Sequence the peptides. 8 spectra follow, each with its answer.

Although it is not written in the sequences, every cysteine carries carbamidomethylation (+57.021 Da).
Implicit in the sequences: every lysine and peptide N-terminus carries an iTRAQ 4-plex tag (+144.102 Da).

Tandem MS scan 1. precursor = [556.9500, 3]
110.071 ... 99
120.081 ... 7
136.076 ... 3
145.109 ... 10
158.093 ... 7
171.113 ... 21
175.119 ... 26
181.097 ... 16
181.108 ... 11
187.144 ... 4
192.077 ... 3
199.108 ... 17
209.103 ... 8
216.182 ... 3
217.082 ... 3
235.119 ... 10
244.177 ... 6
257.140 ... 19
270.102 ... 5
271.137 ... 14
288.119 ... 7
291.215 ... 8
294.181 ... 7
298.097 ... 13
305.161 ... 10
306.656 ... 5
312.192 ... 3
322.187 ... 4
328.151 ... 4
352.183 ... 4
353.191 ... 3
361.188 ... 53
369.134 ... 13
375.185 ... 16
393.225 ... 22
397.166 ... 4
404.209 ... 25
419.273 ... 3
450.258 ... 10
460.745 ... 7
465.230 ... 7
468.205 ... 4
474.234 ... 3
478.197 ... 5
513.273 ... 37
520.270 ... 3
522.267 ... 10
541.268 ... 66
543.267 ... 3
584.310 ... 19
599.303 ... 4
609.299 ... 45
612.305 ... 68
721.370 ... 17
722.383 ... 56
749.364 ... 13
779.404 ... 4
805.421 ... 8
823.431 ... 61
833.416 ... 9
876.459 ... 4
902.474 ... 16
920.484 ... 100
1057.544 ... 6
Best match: VCHAHPTLSEAFR
Probability correct: 99%
Modifications: only the fixed ones; Explained intensity: 86%; Protein: Dihydrolipoyl dehydrogenase, mitochondrial (Dld, O08749); Protein's organism: Mus musculus; Order not fixed by the main ion series: none
Fragment matches:
110.071 ... 99 H immonium
120.081 ... 7 F immonium
136.076 ... 3 ?
145.109 ... 10 cleaved tag
158.093 ... 7 y1-NH3
171.113 ... 21 int PT-CO
175.119 ... 26 y1
181.097 ... 16 int PT-H2O
181.108 ... 11 int HA-CO
187.144 ... 4 ?
192.077 ... 3 ?
199.108 ... 17 int PT
209.103 ... 8 int HA
216.182 ... 3 a1
217.082 ... 3 int SE
235.119 ... 10 int HP
244.177 ... 6 b1
257.140 ... 19 ?
270.102 ... 5 int CH-CO
271.137 ... 14 b3^2
288.119 ... 7 int SEA
291.215 ... 8 ?
294.181 ... 7 int PTL-H2O
298.097 ... 13 int CH
305.161 ... 10 y2-NH3
306.656 ... 5 b4^2
312.192 ... 3 int PTL
322.187 ... 4 y2
328.151 ... 4 ?
352.183 ... 4 ?
353.191 ... 3 ?
361.188 ... 53 ?
369.134 ... 13 int CHA
375.185 ... 16 b5^2
393.225 ... 22 y3
397.166 ... 4 ?
404.209 ... 25 b2
419.273 ... 3 ?
450.258 ... 10 ?
460.745 ... 7 y8^2
465.230 ... 7 b7-H2O^2
468.205 ... 4 ?
474.234 ... 3 b7^2
478.197 ... 5 ?
513.273 ... 37 a3
520.270 ... 3 y9-H2O^2
522.267 ... 10 y4
541.268 ... 66 b3
543.267 ... 3 ?
584.310 ... 19 a4
599.303 ... 4 int PTLSEA
609.299 ... 45 y5
612.305 ... 68 b4
721.370 ... 17 a5
722.383 ... 56 y6
749.364 ... 13 b5
779.404 ... 4 ?
805.421 ... 8 y7-H2O
823.431 ... 61 y7
833.416 ... 9 ?
876.459 ... 4 ?
902.474 ... 16 y8-H2O
920.484 ... 100 y8
1057.544 ... 6 y9

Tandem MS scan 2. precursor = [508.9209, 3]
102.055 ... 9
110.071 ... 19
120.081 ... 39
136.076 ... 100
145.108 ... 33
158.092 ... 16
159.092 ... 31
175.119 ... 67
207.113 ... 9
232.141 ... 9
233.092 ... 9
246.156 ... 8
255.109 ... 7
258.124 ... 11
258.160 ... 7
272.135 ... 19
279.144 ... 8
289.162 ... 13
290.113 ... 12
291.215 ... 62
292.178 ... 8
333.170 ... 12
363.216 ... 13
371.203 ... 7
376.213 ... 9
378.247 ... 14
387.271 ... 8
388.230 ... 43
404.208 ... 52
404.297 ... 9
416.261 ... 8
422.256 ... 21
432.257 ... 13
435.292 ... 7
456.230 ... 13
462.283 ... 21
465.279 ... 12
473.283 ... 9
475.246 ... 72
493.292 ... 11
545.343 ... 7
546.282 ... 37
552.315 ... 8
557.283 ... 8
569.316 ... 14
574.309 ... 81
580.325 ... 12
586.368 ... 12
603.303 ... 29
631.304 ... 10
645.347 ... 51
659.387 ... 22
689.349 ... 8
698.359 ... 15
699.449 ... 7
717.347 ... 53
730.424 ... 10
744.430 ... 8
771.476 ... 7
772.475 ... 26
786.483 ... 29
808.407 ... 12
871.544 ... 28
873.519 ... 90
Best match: GMAAAGNYAWVNR
Probability correct: 99%
Modifications: only the fixed ones; Explained intensity: 54%; Protein: RNA-splicing ligase RtcB homolog (Rtcb, Q99LF4); Protein's organism: Mus musculus; Order not fixed by the main ion series: G1-M2
Fragment matches:
102.055 ... 9 ?
110.071 ... 19 ?
120.081 ... 39 ?
136.076 ... 100 Y immonium
145.108 ... 33 cleaved tag
158.092 ... 16 y1-NH3
159.092 ... 31 W immonium
175.119 ... 67 y1
207.113 ... 9 ?
232.141 ... 9 ?
233.092 ... 9 ?
246.156 ... 8 ?
255.109 ... 7 ?
258.124 ... 11 int AW
258.160 ... 7 ?
272.135 ... 19 y2-NH3
279.144 ... 8 y4-NH3^2
289.162 ... 13 y2
290.113 ... 12 ?
291.215 ... 62 ?
292.178 ... 8 ?
333.170 ... 12 b2
363.216 ... 13 ?
371.203 ... 7 y3-NH3
376.213 ... 9 a3
378.247 ... 14 ?
387.271 ... 8 ?
388.230 ... 43 y3
404.208 ... 52 b3
404.297 ... 9 ?
416.261 ... 8 ?
422.256 ... 21 ?
432.257 ... 13 ?
435.292 ... 7 ?
456.230 ... 13 ?
462.283 ... 21 ?
465.279 ... 12 ?
473.283 ... 9 ?
475.246 ... 72 b4
493.292 ... 11 ?
545.343 ... 7 ?
546.282 ... 37 b5
552.315 ... 8 ?
557.283 ... 8 y4-NH3
569.316 ... 14 ?
574.309 ... 81 y4
580.325 ... 12 ?
586.368 ... 12 ?
603.303 ... 29 b6
631.304 ... 10 ?
645.347 ... 51 y5
659.387 ... 22 ?
689.349 ... 8 a7
698.359 ... 15 ?
699.449 ... 7 ?
717.347 ... 53 b7
730.424 ... 10 ?
744.430 ... 8 ?
771.476 ... 7 ?
772.475 ... 26 ?
786.483 ... 29 ?
808.407 ... 12 y6
871.544 ... 28 ?
873.519 ... 90 ?

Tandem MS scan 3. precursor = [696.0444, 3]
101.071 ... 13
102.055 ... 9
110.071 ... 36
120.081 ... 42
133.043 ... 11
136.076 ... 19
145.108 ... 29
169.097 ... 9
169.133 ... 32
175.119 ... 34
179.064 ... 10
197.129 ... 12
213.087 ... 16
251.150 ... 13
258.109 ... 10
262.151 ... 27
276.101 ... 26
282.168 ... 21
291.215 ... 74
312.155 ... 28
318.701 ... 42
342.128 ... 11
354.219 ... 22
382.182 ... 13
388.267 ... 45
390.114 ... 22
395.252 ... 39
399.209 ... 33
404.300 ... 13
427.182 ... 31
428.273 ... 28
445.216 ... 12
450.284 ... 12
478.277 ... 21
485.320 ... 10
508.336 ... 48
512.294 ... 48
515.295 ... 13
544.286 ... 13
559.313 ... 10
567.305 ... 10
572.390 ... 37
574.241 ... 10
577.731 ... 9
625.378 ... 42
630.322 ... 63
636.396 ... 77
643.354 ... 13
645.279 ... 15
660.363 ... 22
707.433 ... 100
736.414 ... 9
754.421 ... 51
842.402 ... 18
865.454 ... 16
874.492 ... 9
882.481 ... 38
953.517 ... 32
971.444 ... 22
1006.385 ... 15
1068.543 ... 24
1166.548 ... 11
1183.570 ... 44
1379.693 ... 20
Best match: HLLQAPVDDAQEILHSR
Probability correct: 99%
Modifications: only the fixed ones; Explained intensity: 61%; Protein: Protein transport protein Sec23A (Sec23a, Q01405); Protein's organism: Mus musculus; Order not fixed by the main ion series: P6-V7
Fragment matches:
101.071 ... 13 Q immonium
102.055 ... 9 E immonium
110.071 ... 36 H immonium
120.081 ... 42 ?
133.043 ... 11 ?
136.076 ... 19 ?
145.108 ... 29 cleaved tag
169.097 ... 9 int AP
169.133 ... 32 int PV-CO
175.119 ... 34 y1
179.064 ... 10 ?
197.129 ... 12 int PV
213.087 ... 16 ?
251.150 ... 13 int LH
258.109 ... 10 int QE
262.151 ... 27 y2
276.101 ... 26 ?
282.168 ... 21 b1
291.215 ... 74 ?
312.155 ... 28 int PVD
318.701 ... 42 b4^2
342.128 ... 11 ?
354.219 ... 22 b5^2
382.182 ... 13 y3-NH3
388.267 ... 45 ?
390.114 ... 22 ?
395.252 ... 39 b2
399.209 ... 33 y3
404.300 ... 13 ?
427.182 ... 31 int PVDD
428.273 ... 28 ?
445.216 ... 12 ?
450.284 ... 12 ?
478.277 ... 21 ?
485.320 ... 10 ?
508.336 ... 48 b3
512.294 ... 48 y4
515.295 ... 13 ?
544.286 ... 13 ?
559.313 ... 10 ?
567.305 ... 10 b9^2
572.390 ... 37 ?
574.241 ... 10 ?
577.731 ... 9 ?
625.378 ... 42 y5
630.322 ... 63 ?
636.396 ... 77 b4
643.354 ... 13 ?
645.279 ... 15 ?
660.363 ... 22 ?
707.433 ... 100 b5
736.414 ... 9 y6-H2O
754.421 ... 51 y6
842.402 ... 18 ?
865.454 ... 16 y7-NH3
874.492 ... 9 ?
882.481 ... 38 y7
953.517 ... 32 y8
971.444 ... 22 ?
1006.385 ... 15 ?
1068.543 ... 24 y9
1166.548 ... 11 y10-NH3
1183.570 ... 44 y10
1379.693 ... 20 y12

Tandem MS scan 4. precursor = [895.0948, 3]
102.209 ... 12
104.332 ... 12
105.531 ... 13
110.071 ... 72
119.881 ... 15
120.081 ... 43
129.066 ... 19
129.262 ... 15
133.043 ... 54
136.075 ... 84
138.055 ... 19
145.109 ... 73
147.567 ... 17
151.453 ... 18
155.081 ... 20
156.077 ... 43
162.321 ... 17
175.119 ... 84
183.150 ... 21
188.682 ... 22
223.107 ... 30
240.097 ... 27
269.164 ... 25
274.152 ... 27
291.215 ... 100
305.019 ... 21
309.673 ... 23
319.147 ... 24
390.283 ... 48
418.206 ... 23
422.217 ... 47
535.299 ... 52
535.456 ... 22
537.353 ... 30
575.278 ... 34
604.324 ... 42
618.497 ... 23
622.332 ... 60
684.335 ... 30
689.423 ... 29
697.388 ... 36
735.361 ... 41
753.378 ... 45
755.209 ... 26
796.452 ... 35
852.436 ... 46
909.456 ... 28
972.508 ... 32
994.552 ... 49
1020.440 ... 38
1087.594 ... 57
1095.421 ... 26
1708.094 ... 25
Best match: NYLSMVGSCCTSANPTVCFVK
Probability correct: 99%
Modifications: only the fixed ones; Explained intensity: 49%; Protein: Vitamin D-binding protein (Gc, P21614); Protein's organism: Mus musculus; Order not fixed by the main ion series: N1-Y2, S8-N14, P15-T16
Fragment matches:
102.209 ... 12 ?
104.332 ... 12 ?
105.531 ... 13 ?
110.071 ... 72 ?
119.881 ... 15 ?
120.081 ... 43 F immonium
129.066 ... 19 ?
129.262 ... 15 ?
133.043 ... 54 C(cam) immonium
136.075 ... 84 Y immonium
138.055 ... 19 ?
145.109 ... 73 cleaved tag
147.567 ... 17 ?
151.453 ... 18 ?
155.081 ... 20 ?
156.077 ... 43 ?
162.321 ... 17 ?
175.119 ... 84 ?
183.150 ... 21 ?
188.682 ... 22 ?
223.107 ... 30 ?
240.097 ... 27 ?
269.164 ... 25 ?
274.152 ... 27 ?
291.215 ... 100 y1
305.019 ... 21 ?
309.673 ... 23 ?
319.147 ... 24 ?
390.283 ... 48 y2
418.206 ... 23 ?
422.217 ... 47 b2
535.299 ... 52 b3
535.456 ... 22 ?
537.353 ... 30 y3
575.278 ... 34 ?
604.324 ... 42 b4-H2O
618.497 ... 23 ?
622.332 ... 60 b4
684.335 ... 30 ?
689.423 ... 29 ?
697.388 ... 36 y4
735.361 ... 41 b5-H2O
753.378 ... 45 b5
755.209 ... 26 ?
796.452 ... 35 y5
852.436 ... 46 b6
909.456 ... 28 b7
972.508 ... 32 ?
994.552 ... 49 y7
1020.440 ... 38 ?
1087.594 ... 57 ?
1095.421 ... 26 ?
1708.094 ... 25 ?

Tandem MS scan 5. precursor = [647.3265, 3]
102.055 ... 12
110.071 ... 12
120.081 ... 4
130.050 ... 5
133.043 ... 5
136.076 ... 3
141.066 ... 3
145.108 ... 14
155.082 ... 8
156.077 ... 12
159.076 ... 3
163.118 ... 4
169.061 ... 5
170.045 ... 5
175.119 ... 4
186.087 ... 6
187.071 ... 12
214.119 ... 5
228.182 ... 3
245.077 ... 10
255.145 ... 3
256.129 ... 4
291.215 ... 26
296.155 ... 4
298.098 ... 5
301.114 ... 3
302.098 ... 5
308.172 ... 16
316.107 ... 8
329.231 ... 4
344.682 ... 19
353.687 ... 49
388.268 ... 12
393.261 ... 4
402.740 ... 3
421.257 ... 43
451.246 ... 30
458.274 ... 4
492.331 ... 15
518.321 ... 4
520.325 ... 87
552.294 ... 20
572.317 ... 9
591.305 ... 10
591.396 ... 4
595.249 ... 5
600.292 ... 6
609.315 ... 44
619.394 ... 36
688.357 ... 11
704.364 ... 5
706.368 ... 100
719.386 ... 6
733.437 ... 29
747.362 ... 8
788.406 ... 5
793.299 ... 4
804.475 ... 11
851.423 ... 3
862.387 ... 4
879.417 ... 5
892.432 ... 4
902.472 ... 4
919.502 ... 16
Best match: YLVVNADEGEPGTCK
Probability correct: 99%
Modifications: only the fixed ones; Explained intensity: 81%; Protein: NADH dehydrogenase [ubiquinone] flavoprotein 1, mitochondrial (Ndufv1, Q91YT0); Protein's organism: Mus musculus; Order not fixed by the main ion series: G9-E10
Fragment matches:
102.055 ... 12 E immonium
110.071 ... 12 ?
120.081 ... 4 ?
130.050 ... 5 ?
133.043 ... 5 C(cam) immonium
136.076 ... 3 Y immonium
141.066 ... 3 int GT-H2O
145.108 ... 14 cleaved tag
155.082 ... 8 int PG
156.077 ... 12 ?
159.076 ... 3 int GT
163.118 ... 4 ?
169.061 ... 5 ?
170.045 ... 5 ?
175.119 ... 4 ?
186.087 ... 6 int NA
187.071 ... 12 int AD
214.119 ... 5 int VN
228.182 ... 3 ?
245.077 ... 10 int DE
255.145 ... 3 ?
256.129 ... 4 int PGT
291.215 ... 26 y1
296.155 ... 4 y4-H2O^2
298.098 ... 5 ?
301.114 ... 3 int NAD
302.098 ... 5 int DEG
308.172 ... 16 b1
316.107 ... 8 ?
329.231 ... 4 ?
344.682 ... 19 y5-H2O^2
353.687 ... 49 y5^2
388.268 ... 12 ?
393.261 ... 4 a2
402.740 ... 3 ?
421.257 ... 43 b2
451.246 ... 30 y2
458.274 ... 4 ?
492.331 ... 15 a3
518.321 ... 4 ?
520.325 ... 87 b3
552.294 ... 20 y3
572.317 ... 9 ?
591.305 ... 10 y4-H2O
591.396 ... 4 a4
595.249 ... 5 ?
600.292 ... 6 ?
609.315 ... 44 y4
619.394 ... 36 b4
688.357 ... 11 y5-H2O
704.364 ... 5 ?
706.368 ... 100 y5
719.386 ... 6 ?
733.437 ... 29 b5
747.362 ... 8 ?
788.406 ... 5 ?
793.299 ... 4 ?
804.475 ... 11 b6
851.423 ... 3 ?
862.387 ... 4 ?
879.417 ... 5 ?
892.432 ... 4 y7
902.472 ... 4 b7-NH3
919.502 ... 16 b7

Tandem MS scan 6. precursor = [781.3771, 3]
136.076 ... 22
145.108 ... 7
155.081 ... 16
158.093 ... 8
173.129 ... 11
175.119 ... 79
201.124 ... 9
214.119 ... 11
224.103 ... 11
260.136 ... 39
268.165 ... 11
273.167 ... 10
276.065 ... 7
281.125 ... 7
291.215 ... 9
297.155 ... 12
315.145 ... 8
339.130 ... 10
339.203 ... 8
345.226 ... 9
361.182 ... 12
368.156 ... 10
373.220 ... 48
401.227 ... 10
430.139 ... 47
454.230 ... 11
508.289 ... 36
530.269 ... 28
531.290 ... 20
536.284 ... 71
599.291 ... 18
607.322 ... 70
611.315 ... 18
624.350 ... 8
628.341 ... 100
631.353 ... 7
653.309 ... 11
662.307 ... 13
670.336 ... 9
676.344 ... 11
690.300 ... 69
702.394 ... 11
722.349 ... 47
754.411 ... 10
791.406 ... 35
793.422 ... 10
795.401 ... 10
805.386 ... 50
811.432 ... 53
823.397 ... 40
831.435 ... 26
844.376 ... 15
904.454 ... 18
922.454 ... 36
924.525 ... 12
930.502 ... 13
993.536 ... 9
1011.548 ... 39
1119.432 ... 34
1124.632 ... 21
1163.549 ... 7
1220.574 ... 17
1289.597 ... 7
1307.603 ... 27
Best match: QQECPGCDVLSLGTYTTIR
Probability correct: 99%
Modifications: only the fixed ones; Explained intensity: 33%; Protein: Alpha-1,6-mannosyl-glycoprotein 2-beta-N-acetylglucosaminyltransferase (Mgat2, Q921V5); Protein's organism: Mus musculus; Order not fixed by the main ion series: P5-G6, C7-D8, S11-L12, T14-I18
Fragment matches:
136.076 ... 22 Y immonium
145.108 ... 7 cleaved tag
155.081 ... 16 ?
158.093 ... 8 y1-NH3
173.129 ... 11 ?
175.119 ... 79 y1
201.124 ... 9 ?
214.119 ... 11 ?
224.103 ... 11 ?
260.136 ... 39 ?
268.165 ... 11 ?
273.167 ... 10 b1
276.065 ... 7 ?
281.125 ... 7 ?
291.215 ... 9 ?
297.155 ... 12 ?
315.145 ... 8 ?
339.130 ... 10 ?
339.203 ... 8 ?
345.226 ... 9 ?
361.182 ... 12 ?
368.156 ... 10 ?
373.220 ... 48 ?
401.227 ... 10 b2
430.139 ... 47 int PGCD
454.230 ... 11 ?
508.289 ... 36 ?
530.269 ... 28 b3
531.290 ... 20 ?
536.284 ... 71 ?
599.291 ... 18 ?
607.322 ... 70 ?
611.315 ... 18 ?
624.350 ... 8 ?
628.341 ... 100 ?
631.353 ... 7 ?
653.309 ... 11 ?
662.307 ... 13 a4
670.336 ... 9 ?
676.344 ... 11 ?
690.300 ... 69 b4
702.394 ... 11 ?
722.349 ... 47 ?
754.411 ... 10 y6
791.406 ... 35 ?
793.422 ... 10 y7-H2O
795.401 ... 10 ?
805.386 ... 50 ?
811.432 ... 53 y7
823.397 ... 40 ?
831.435 ... 26 ?
844.376 ... 15 b6
904.454 ... 18 ?
922.454 ... 36 ?
924.525 ... 12 ?
930.502 ... 13 ?
993.536 ... 9 y9-H2O
1011.548 ... 39 y9
1119.432 ... 34 b8
1124.632 ... 21 y10
1163.549 ... 7 ?
1220.574 ... 17 ?
1289.597 ... 7 ?
1307.603 ... 27 ?

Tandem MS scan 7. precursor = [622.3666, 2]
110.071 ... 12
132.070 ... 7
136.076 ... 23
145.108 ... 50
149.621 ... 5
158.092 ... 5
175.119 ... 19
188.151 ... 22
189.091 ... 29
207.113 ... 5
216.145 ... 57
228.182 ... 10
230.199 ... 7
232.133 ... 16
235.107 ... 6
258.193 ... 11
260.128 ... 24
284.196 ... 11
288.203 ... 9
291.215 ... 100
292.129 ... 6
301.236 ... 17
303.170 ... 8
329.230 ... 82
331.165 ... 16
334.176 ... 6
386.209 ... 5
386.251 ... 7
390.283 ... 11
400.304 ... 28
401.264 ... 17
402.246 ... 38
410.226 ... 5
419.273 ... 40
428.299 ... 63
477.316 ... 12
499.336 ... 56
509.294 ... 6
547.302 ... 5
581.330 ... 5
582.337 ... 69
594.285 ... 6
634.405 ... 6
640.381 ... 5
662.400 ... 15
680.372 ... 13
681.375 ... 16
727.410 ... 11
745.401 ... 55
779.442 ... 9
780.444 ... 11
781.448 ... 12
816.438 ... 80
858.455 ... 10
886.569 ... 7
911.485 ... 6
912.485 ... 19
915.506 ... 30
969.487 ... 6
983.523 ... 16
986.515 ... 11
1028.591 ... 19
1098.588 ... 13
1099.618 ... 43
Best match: ALVAYYQK
Probability correct: 99%
Modifications: only the fixed ones; Explained intensity: 67%; Protein: Small ribosomal subunit protein uS9 (Rps16, P14131); Protein's organism: Mus musculus; Order not fixed by the main ion series: none
Fragment matches:
110.071 ... 12 ?
132.070 ... 7 ?
136.076 ... 23 Y immonium
145.108 ... 50 cleaved tag
149.621 ... 5 ?
158.092 ... 5 ?
175.119 ... 19 ?
188.151 ... 22 a1
189.091 ... 29 ?
207.113 ... 5 int AY-CO
216.145 ... 57 b1
228.182 ... 10 ?
230.199 ... 7 ?
232.133 ... 16 ?
235.107 ... 6 int AY
258.193 ... 11 ?
260.128 ... 24 ?
284.196 ... 11 int LVA
288.203 ... 9 ?
291.215 ... 100 y1
292.129 ... 6 int YQ
301.236 ... 17 a2
303.170 ... 8 ?
329.230 ... 82 b2
331.165 ... 16 ?
334.176 ... 6 int VAY
386.209 ... 5 ?
386.251 ... 7 ?
390.283 ... 11 ?
400.304 ... 28 a3
401.264 ... 17 y2-H2O
402.246 ... 38 y2-NH3
410.226 ... 5 ?
419.273 ... 40 y2
428.299 ... 63 b3
477.316 ... 12 ?
499.336 ... 56 b4
509.294 ... 6 ?
547.302 ... 5 ?
581.330 ... 5 ?
582.337 ... 69 y3
594.285 ... 6 ?
634.405 ... 6 a5
640.381 ... 5 ?
662.400 ... 15 b5
680.372 ... 13 ?
681.375 ... 16 ?
727.410 ... 11 ?
745.401 ... 55 y4
779.442 ... 9 ?
780.444 ... 11 ?
781.448 ... 12 ?
816.438 ... 80 y5
858.455 ... 10 ?
886.569 ... 7 ?
911.485 ... 6 ?
912.485 ... 19 ?
915.506 ... 30 y6
969.487 ... 6 ?
983.523 ... 16 ?
986.515 ... 11 ?
1028.591 ... 19 y7
1098.588 ... 13 ?
1099.618 ... 43 ?

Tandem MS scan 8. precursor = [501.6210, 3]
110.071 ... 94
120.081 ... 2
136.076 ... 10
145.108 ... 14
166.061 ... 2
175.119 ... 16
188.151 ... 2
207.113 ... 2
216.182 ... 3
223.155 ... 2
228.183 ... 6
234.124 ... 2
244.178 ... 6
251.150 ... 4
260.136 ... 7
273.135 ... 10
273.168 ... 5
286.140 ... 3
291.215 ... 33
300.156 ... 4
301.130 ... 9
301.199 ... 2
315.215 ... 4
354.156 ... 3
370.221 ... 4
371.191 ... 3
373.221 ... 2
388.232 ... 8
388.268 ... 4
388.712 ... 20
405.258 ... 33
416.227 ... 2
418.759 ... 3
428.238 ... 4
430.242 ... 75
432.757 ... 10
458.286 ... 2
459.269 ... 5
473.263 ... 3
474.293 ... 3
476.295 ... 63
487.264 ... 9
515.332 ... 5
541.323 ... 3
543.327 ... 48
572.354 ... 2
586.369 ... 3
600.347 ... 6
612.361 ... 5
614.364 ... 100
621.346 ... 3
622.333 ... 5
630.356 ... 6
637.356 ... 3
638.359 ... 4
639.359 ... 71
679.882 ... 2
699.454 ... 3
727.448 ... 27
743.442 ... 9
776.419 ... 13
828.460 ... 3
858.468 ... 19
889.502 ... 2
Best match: VADIALHYANK
Probability correct: 99%
Modifications: only the fixed ones; Explained intensity: 82%; Order not fixed by the main ion series: none
Fragment matches:
110.071 ... 94 H immonium
120.081 ... 2 ?
136.076 ... 10 Y immonium
145.108 ... 14 cleaved tag
166.061 ... 2 ?
175.119 ... 16 ?
188.151 ... 2 ?
207.113 ... 2 ?
216.182 ... 3 a1
223.155 ... 2 int LH-CO
228.183 ... 6 ?
234.124 ... 2 ?
244.178 ... 6 b1
251.150 ... 4 int LH
260.136 ... 7 ?
273.135 ... 10 int HY-CO
273.168 ... 5 ?
286.140 ... 3 ?
291.215 ... 33 y1
300.156 ... 4 int ADI
301.130 ... 9 int HY
301.199 ... 2 ?
315.215 ... 4 b2
354.156 ... 3 ?
370.221 ... 4 ?
371.191 ... 3 int ADIA
373.221 ... 2 ?
388.232 ... 8 y2-NH3
388.268 ... 4 ?
388.712 ... 20 y5^2
405.258 ... 33 y2
416.227 ... 2 ?
418.759 ... 3 ?
428.238 ... 4 ?
430.242 ... 75 b3
432.757 ... 10 b7^2
458.286 ... 2 y3-H2O
459.269 ... 5 y3-NH3
473.263 ... 3 ?
474.293 ... 3 ?
476.295 ... 63 y3
487.264 ... 9 ?
515.332 ... 5 a4
541.323 ... 3 ?
543.327 ... 48 b4
572.354 ... 2 ?
586.369 ... 3 a5
600.347 ... 6 ?
612.361 ... 5 ?
614.364 ... 100 b5
621.346 ... 3 y10-H2O^2
622.333 ... 5 y4-NH3
630.356 ... 6 ?
637.356 ... 3 ?
638.359 ... 4 ?
639.359 ... 71 y4
679.882 ... 2 ?
699.454 ... 3 a6
727.448 ... 27 b6
743.442 ... 9 ?
776.419 ... 13 y5
828.460 ... 3 ?
858.468 ... 19 ?
889.502 ... 2 y6

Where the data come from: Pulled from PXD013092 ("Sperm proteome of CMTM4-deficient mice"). Source species: Mus musculus. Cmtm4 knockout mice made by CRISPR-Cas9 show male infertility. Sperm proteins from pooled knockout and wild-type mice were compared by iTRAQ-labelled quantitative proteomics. Recorded for this sample: material: sperm; itraq mix: Cmtm4 knockout and wild type. Digestion protease: trypsin. For these measurements the instrument was Q Exactive.